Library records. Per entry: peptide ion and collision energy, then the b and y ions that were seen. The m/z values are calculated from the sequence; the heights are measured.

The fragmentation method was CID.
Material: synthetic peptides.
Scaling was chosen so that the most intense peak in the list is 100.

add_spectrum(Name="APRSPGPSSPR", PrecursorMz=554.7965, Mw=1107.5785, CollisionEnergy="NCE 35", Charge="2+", peaks={169.097: (2, "b2"), 175.119: (8, "y1"), 255.145: (22, "b5++"), 272.172: (21, "y2"), 325.198: (29, "b3"), 332.182: (2, "b7++"), 349.185: (4, "y7++"), 359.204: (7, "y3"), 392.701: (5, "y8++"), 412.230: (25, "b4"), 419.214: (3, "b9++"), 446.236: (3, "y4"), 467.741: (4, "b10++"), 470.752: (65, "y9++"), 509.283: (4, "b5"), 519.278: (12, "y10++"), 543.289: (20, "y5"), 566.305: (10, "b6"), 600.310: (11, "y6"), 663.357: (6, "b7"), 697.363: (91, "y7"), 750.389: (13, "b8"), 784.395: (100, "y8"), 837.421: (36, "b9"), 934.474: (10, "b10")})

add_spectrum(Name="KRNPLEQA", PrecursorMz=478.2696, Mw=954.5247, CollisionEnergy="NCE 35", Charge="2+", peaks={218.114: (19, "y2"), 285.203: (12, "b2"), 347.156: (23, "y3"), 369.716: (14, "b6++"), 399.246: (25, "b3"), 433.746: (100, "b7++"), 460.240: (43, "y4"), 496.299: (6, "b4"), 557.293: (18, "y5"), 609.383: (36, "b5"), 671.336: (5, "y6"), 738.426: (82, "b6"), 827.437: (10, "y7")})

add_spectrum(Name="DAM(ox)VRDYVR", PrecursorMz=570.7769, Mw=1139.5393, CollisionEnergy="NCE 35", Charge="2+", peaks={175.119: (5, "y1"), 334.107: (2, "b3"), 404.227: (1, "y6++"), 437.251: (45, "y3"), 477.745: (2, "y7++"), 513.263: (100, "y8++"), 552.278: (7, "y4"), 589.276: (3, "b5"), 704.303: (34, "b6"), 867.367: (2, "b7"), 966.435: (12, "b8")})

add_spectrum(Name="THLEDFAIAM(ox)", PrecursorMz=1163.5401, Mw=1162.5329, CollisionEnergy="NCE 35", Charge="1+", peaks={481.241: (2, "b4"), 596.267: (4, "b5"), 683.307: (2, "y6"), 743.336: (13, "b6"), 812.349: (2, "y7"), 814.373: (46, "b7"), 925.434: (3, "y8"), 927.457: (100, "b8"), 998.494: (78, "b9")})